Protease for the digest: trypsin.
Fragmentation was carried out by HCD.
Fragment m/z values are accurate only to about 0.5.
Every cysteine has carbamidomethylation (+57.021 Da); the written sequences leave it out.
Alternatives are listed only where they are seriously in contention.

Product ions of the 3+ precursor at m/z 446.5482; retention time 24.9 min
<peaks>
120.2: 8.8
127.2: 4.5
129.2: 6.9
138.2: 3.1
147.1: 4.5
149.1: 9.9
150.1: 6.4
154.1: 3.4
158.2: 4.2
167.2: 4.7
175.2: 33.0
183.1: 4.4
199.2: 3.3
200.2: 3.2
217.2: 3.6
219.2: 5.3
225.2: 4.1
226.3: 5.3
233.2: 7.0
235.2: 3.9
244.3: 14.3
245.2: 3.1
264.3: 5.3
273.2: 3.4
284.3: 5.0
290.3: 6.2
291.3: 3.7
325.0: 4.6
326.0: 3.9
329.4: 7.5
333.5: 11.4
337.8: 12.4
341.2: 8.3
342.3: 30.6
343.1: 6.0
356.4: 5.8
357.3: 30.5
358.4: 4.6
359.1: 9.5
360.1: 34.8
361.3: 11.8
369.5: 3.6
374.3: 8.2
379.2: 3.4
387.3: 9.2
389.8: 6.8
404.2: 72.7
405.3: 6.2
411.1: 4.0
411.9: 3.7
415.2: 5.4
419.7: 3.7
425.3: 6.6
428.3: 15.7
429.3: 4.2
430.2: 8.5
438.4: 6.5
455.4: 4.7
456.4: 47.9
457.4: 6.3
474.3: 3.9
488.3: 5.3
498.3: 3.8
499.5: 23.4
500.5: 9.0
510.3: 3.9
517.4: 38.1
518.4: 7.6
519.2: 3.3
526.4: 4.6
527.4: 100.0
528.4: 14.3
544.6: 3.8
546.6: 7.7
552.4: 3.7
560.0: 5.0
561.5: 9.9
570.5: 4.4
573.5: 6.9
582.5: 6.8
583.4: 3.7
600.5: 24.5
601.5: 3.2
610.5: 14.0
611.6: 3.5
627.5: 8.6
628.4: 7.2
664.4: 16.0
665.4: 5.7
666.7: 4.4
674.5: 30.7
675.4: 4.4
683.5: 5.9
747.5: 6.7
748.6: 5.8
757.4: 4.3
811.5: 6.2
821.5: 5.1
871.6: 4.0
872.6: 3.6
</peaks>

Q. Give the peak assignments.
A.
mz,ion
175.2,y1
290.3,y2
404.2,y3
517.4,y4
664.4,y5
811.5,y6
357.3,b3
456.4,b4
527.4,b5
674.5,b6
337.8,b6 2+
821.5,b7
387.3,y3-NH3
438.4,b4-H2O
129.2,a1
428.3,a4
358.4,b3 isotope
405.3,y3 isotope
457.4,b4 isotope
518.4,y4 isotope
528.4,b5 isotope
665.4,y5 isotope
675.4,b6 isotope

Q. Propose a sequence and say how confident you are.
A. RAEVAM[Oxidation]M[Oxidation]LNDR
Match probability: 99%

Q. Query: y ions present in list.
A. y1, y2, y3, y4, y5 and y6.

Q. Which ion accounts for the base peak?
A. The identity of the m/z 527.4 peak is b5: the first 5 residues (RAEVA), charge 1+.